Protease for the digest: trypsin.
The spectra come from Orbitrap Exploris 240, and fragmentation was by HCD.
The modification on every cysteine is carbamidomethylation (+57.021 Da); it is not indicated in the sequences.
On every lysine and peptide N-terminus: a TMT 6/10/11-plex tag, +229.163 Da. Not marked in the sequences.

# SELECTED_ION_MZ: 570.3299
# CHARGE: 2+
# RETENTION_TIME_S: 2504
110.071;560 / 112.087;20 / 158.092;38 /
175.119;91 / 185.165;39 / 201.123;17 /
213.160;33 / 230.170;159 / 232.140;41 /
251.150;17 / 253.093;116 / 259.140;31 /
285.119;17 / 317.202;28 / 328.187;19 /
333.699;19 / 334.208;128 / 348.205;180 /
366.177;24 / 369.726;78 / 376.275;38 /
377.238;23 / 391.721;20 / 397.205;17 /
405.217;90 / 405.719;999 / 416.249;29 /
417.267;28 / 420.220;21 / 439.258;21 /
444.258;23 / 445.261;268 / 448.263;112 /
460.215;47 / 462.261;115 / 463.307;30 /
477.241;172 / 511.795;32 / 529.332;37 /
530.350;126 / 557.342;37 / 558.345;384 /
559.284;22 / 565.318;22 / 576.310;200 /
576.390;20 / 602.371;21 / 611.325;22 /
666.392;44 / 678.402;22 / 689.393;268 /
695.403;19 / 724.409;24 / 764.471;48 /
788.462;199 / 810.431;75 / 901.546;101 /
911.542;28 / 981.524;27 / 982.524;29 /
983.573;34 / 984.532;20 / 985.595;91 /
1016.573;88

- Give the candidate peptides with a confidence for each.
  WIHIEGR
Assignment confidence: 0.95

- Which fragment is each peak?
  110.071 = immonium H, 112.087 = immonium R-NH3, 158.092 = y1-NH3, 175.119 = y1, 230.170 = tag ion, 232.140 = y2, 416.249 = b1, 529.332 = b2, 611.325 = y5, 666.392 = b3, 724.409 = y6
Another precursor seems to contribute: SQIHDIVLVGGSTR, charge 3, m/z 571.00; its peaks: 420.220 = y4, 445.261 = b2, 477.241 = y5, 558.345 = b3, 576.310 = y6, 689.393 = y7, 695.403 = b4, 788.462 = y8, 810.431 = b5, 901.546 = y9, 1016.573 = y10